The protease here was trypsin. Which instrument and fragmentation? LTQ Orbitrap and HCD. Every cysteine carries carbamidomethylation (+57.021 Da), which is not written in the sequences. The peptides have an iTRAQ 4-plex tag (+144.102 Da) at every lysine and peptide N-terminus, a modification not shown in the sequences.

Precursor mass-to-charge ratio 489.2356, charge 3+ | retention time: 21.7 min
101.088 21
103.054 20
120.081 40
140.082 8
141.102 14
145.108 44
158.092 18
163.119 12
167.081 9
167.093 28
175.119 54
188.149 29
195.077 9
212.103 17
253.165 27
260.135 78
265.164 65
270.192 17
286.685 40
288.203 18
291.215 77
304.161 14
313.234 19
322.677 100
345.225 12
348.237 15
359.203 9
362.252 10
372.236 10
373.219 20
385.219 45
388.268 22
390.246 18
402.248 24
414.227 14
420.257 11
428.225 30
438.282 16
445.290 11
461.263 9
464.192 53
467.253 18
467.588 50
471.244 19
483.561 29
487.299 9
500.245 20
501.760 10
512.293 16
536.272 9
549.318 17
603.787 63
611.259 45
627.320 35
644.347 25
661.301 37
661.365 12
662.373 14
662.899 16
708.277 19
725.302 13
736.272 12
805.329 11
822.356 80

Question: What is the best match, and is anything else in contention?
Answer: DIRDPNFCER (very strong, 99%)

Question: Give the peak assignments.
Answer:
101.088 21 ?
103.054 20 ?
120.081 40 imm(F)
140.082 8 ?
141.102 14 ?
145.108 44 cleaved tag
158.092 18 y1-NH3
163.119 12 ?
167.081 9 ?
167.093 28 ?
175.119 54 y1
188.149 29 ?
195.077 9 ?
212.103 17 internal PN
253.165 27 ?
260.135 78 b1
265.164 65 b3²⁺
270.192 17 internal IR
286.685 40 ?
288.203 18 ?
291.215 77 ?
304.161 14 y2
313.234 19 ?
322.677 100 b4²⁺
345.225 12 a2
348.237 15 ?
359.203 9 ?
362.252 10 ?
372.236 10 ?
373.219 20 b2
385.219 45 internal IRD
388.268 22 ?
390.246 18 ?
402.248 24 ?
414.227 14 ?
420.257 11 ?
428.225 30 b6²⁺
438.282 16 ?
445.290 11 ?
461.263 9 ?
464.192 53 y3
467.253 18 ?
467.588 50 ?
471.244 19 ?
483.561 29 precursor-NH3³⁺
487.299 9 ?
500.245 20 ?
501.760 10 b7²⁺
512.293 16 b3-NH3
536.272 9 ?
549.318 17 ?
603.787 63 y9²⁺
611.259 45 y4
627.320 35 b4-NH3
644.347 25 b4
661.301 37 ?
661.365 12 ?
662.373 14 ?
662.899 16 ?
708.277 19 y5-NH3
725.302 13 y5
736.272 12 ?
805.329 11 y6-NH3
822.356 80 y6

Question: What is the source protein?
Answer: Laminin subunit beta-1 (LAMB1, P07942), residues 388 to 397.

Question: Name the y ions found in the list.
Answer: y1, y2, y3, y4, y5, y6 and y9.

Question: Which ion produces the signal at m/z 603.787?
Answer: m/z: 603.787 | Ion: y9²⁺ | Description: the last 9 residues (IRDPNFCER), charge 2+

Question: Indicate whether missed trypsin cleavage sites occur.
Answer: After R3; 1 in total.